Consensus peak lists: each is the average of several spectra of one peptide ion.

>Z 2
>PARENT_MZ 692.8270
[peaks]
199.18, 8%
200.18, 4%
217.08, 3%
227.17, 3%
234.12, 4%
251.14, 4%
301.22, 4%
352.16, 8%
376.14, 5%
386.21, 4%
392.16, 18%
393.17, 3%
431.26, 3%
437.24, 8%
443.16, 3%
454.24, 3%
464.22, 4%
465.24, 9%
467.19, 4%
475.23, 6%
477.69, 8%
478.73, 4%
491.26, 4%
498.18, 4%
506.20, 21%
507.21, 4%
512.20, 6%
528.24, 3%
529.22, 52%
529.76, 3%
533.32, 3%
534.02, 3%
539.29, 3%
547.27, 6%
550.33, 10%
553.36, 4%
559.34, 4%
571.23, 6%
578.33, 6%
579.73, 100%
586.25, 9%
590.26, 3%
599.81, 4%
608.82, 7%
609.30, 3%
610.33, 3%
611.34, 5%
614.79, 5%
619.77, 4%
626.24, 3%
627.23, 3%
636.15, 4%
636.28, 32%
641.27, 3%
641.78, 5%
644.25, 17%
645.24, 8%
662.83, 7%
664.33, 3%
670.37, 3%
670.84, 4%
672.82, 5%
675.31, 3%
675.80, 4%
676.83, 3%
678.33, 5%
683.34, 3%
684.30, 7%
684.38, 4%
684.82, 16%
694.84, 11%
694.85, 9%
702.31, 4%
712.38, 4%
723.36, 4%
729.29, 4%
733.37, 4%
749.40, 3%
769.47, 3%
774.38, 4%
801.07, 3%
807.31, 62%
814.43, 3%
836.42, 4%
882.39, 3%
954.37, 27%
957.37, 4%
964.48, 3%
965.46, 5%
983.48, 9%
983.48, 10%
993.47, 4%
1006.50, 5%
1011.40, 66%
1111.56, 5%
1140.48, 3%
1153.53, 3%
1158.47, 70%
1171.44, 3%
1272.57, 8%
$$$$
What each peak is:
a2: 199.18
b2: 227.17
internal-FGF: 352.16
y3: 392.16
b4: 431.26
internal-LFGF: 465.24
y7^2: 477.69
y8^2: 506.20
y4-NH3: 512.20
y4: 529.22
a5: 550.33
y9-NH3^2: 571.23
b5: 578.33
y9^2: 579.73
y5-H2O: 626.24
y5-NH3: 627.23
y10^2: 636.28
y5: 644.25
y5 M+1: 645.24
prec-NH3^2: 684.30
b6-H2O: 723.36
y6: 807.31
y7: 954.37
a8: 965.46
b8: 993.47
y8: 1011.40
y9: 1158.47
Possible sequences:
#1 LLFGFYDHGC[Carbamidomethyl]R [secure]
Elemental formula: C64H89N17O16S
Calculated monoisotopic mass: 1383.6394 Da

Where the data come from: Sample from Zea mays. Fragmentation used: CID.